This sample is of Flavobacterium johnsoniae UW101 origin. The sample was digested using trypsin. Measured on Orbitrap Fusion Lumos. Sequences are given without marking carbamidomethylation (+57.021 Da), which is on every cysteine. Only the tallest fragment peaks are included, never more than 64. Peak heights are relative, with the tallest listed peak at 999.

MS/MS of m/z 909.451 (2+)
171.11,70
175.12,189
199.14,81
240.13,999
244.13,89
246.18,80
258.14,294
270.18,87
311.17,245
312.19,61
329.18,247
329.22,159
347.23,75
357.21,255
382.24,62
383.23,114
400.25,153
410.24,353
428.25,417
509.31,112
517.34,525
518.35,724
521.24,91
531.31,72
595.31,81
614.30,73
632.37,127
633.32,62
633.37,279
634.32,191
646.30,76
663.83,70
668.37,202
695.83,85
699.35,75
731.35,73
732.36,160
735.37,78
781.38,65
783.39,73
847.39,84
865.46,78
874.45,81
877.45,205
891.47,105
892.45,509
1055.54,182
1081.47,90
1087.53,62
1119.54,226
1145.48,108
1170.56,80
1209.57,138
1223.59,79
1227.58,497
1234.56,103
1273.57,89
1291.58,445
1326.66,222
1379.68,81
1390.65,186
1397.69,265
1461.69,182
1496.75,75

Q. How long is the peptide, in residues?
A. It contains 18 residues.

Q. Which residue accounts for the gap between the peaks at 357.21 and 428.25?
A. Subtraction gives 71.04, which matches the residue mass of alanine (A) (71.04).

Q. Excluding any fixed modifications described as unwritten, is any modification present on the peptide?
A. Yes. To be listed: deamidation on N8 and oxidation on M15.

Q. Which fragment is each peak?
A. 246.18 y2+, 347.23 y3+, 595.31 y5+, 732.36 y6+, 847.39 y7+, 1119.54 y10+, 1234.56 y11+, 1291.58 y12+, 646.30 y12++, 1390.65 y13+, 695.83 y13++, 1461.69 y14+, 731.35 y14++, 258.14 b3+, 357.21 b4+, 428.25 b5+, 1223.59 b13+, 329.22 y3-H2O+, 531.31 y5-CH4SO+, 668.37 y6-CH4SO+, 783.39 y7-CH4SO+, 1055.54 y10-CH4SO+, 1170.56 y11-CH4SO+, 1227.58 y12-CH4SO+, 1273.57 y12-H2O+, 614.30 y12-CH4SO++, 1326.66 y13-CH4SO+, 663.83 y13-CH4SO++, 1397.69 y14-CH4SO+, 699.35 y14-CH4SO++, 1496.75 y15-CH4SO+, 240.13 b3-H2O+, 410.24 b5-H2O+, 509.31 b6-H2O+, 400.25 a5+, 877.45 parent-CH4SO++, 171.11 int. VA, 199.14 int. VV, 244.13 int. KD, 270.18 int. VVA

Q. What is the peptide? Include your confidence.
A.
1. GTVVAVGN(deam)GSKDHTM(ox)TVK, 99%

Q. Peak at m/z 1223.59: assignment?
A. m/z 1223.59 is labelled b13+, which refers to the first 13 residues (GTVVAVGNGSKDH), charge 1+.

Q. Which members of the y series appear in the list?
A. y2, y3, y5, y6, y7, y10, y11, y12, y13 and y14.

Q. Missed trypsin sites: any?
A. Missed sites: 1, after K11.